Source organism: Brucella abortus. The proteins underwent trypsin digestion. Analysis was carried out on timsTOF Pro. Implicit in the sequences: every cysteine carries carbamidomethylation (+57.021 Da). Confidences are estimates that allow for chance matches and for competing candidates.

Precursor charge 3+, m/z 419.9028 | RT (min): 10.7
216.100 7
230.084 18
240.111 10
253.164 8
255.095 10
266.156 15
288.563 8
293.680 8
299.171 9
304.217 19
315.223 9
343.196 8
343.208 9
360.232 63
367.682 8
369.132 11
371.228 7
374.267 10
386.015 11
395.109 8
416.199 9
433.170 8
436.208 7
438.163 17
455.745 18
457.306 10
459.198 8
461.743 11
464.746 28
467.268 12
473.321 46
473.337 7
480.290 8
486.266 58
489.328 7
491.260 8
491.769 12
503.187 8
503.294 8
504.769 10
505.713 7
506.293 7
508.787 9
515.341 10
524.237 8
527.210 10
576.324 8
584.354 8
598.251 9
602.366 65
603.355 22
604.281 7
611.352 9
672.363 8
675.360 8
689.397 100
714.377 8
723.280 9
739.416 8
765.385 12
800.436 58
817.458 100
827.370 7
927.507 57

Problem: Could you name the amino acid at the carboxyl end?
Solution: Arginine [R].

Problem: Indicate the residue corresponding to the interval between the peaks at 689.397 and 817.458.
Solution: It works out to 128.061, which fits glutamine (Q) (residue mass 128.059).

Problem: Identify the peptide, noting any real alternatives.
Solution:
- AAVAQQSEIGKR: very high

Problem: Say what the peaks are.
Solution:
| m/z | ion |
|---|---|
| 360.232 | y3 |
| 473.321 | y4 |
| 602.366 | y5 |
| 689.397 | y6 |
| 817.458 | y7 |
| 508.787 | y9 2+ |
| 343.208 | y3-NH3 |
| 584.354 | y5-H2O |
| 672.363 | y6-NH3 |
| 800.436 | y7-NH3 |
| 927.507 | y8-H2O |
| 464.746 | y8-NH3 2+ |
| 216.100 | int QS |
| 299.171 | int VAQ |

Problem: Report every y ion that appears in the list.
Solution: y3, y4, y5, y6, y7 and y9.

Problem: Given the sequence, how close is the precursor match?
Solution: We calculate m/z 419.9018, so the error is +2.3 ppm.